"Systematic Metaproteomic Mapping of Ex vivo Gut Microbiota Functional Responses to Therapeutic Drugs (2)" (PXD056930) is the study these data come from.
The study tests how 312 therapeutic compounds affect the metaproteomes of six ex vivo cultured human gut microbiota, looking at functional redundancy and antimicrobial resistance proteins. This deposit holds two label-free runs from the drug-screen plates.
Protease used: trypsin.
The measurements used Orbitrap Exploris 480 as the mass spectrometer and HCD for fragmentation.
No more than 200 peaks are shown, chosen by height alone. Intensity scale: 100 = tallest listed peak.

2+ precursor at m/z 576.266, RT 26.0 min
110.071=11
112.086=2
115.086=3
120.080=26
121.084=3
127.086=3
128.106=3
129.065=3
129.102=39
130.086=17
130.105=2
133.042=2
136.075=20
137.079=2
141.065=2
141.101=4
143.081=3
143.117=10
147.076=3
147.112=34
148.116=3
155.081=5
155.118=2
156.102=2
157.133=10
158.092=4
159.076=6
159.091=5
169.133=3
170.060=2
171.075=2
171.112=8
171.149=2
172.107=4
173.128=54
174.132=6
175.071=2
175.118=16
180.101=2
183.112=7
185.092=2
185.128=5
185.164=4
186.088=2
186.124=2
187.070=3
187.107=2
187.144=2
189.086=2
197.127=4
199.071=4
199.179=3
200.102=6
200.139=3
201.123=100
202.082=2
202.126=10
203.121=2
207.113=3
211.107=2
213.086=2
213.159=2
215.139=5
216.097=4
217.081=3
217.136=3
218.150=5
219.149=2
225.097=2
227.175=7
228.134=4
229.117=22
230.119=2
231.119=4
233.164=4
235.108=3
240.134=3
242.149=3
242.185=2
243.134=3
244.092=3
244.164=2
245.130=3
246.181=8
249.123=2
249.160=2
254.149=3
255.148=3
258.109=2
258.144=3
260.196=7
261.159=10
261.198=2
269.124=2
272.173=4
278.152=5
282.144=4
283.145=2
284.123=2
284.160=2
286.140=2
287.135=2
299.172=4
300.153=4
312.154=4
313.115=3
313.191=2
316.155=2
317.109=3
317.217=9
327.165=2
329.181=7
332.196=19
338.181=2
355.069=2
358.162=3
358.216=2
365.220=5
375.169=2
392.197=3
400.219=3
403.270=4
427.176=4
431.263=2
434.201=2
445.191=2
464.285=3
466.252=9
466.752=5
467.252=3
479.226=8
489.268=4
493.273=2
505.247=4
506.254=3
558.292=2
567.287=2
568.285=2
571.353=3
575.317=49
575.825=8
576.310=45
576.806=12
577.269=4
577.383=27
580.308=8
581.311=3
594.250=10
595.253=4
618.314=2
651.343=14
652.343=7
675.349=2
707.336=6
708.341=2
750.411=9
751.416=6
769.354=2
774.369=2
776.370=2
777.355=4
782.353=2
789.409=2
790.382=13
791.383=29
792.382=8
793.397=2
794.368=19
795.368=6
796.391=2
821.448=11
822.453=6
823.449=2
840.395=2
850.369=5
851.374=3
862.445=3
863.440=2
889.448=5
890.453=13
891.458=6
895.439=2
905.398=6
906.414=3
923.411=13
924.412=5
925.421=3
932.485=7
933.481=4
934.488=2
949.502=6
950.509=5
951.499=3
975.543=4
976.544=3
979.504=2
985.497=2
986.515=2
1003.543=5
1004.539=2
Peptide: DLESLDSNMK
Probability correct: 99%
Calculated monoisotopic mass: 1150.5176 Da
Share of listed intensity explained: 27%
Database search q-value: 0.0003
Stretches of unproven order: D1-L2
Annotated peaks: 129.102 [y1-H2O]; 130.086 [y1-NH3]; 130.105 [y1-H2O 13C]; 147.112 [y1]; 148.116 [y1 13C]; 201.123 [a2]; 202.126 [a2 13C]; 211.107 [b2-H2O]; 229.117 [b2]; 230.119 [b2 13C]; 278.152 [y2]; 317.109 [internal DSN]; 358.162 [b3]; 375.169 [y3-NH3]; 392.197 [y3]; 427.176 [b4-H2O]; 445.191 [b4]; 479.226 [y4]; 594.250 [y5]; 595.253 [y5 13C]; 707.336 [y6]; 708.341 [y6 13C]; 794.368 [y7]; 795.368 [y7 13C]; 905.398 [y8-H2O]; 923.411 [y8]; 924.412 [y8 13C]; 925.421 [y8 13C2]